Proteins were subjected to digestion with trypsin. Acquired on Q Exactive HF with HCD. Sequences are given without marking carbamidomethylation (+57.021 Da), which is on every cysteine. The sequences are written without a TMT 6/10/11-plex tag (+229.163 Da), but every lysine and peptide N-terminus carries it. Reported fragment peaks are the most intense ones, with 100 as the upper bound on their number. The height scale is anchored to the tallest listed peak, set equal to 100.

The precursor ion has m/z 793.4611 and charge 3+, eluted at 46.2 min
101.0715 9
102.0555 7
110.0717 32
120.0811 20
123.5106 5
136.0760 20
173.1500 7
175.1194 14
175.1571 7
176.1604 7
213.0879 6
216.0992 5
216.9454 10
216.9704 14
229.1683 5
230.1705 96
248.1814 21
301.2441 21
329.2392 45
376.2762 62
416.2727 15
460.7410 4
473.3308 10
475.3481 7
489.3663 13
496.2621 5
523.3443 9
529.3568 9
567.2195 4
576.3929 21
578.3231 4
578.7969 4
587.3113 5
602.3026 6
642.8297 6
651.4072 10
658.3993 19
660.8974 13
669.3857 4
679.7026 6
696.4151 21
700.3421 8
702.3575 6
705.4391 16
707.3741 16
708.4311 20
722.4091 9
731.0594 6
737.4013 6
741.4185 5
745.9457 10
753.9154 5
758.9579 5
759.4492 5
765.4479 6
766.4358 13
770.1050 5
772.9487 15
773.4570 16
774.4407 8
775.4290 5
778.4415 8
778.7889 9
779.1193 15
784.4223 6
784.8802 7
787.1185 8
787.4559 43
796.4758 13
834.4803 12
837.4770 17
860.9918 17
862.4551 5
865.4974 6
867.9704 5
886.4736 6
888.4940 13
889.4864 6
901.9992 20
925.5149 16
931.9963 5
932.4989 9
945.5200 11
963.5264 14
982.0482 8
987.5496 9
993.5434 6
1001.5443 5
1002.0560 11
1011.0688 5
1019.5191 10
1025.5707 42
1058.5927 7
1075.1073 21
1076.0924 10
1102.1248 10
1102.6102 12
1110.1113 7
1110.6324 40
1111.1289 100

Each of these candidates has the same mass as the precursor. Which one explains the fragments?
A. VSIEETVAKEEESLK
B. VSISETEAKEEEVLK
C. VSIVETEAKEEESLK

A, sequence VSIEETVAKEEESLK. b and y ion matches: 27 for A, 10 for B and 22 for C.

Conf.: near certain
Interpreted peaks:
- 230.1705: cleaved tag
- 376.2762: y1
- 329.2392: b1
- 787.4559: parent-H2O 3+
- 1025.5707: y14 2+
- 576.3929: y3
- 301.2441: a1
- 696.4151: y8 2+
- 901.9992: b12 2+
- 708.4311: b9 2+
- 658.3993: b4
- 837.4770: b11 2+
- 860.9918: y11 2+
- 705.4391: y4
- 925.5149: y12 2+
- 773.4570: b10 2+ M+1
- 772.9487: b10 2+
- 416.2727: b2
- 963.5264: y6
- 489.3663: y2
- 660.8974: y7 2+
- 796.4758: y10 2+
- 888.4940: b6
- 834.4803: y5
- 945.5200: b13 2+
- 1002.0560: b14 2+
- 745.9457: y9 2+
- 529.3568: b3
- 987.5496: b7
- 982.0482: y13 2+
- 1058.5927: b8
- 102.0555: imm E
- 993.5434: b14-NH3 2+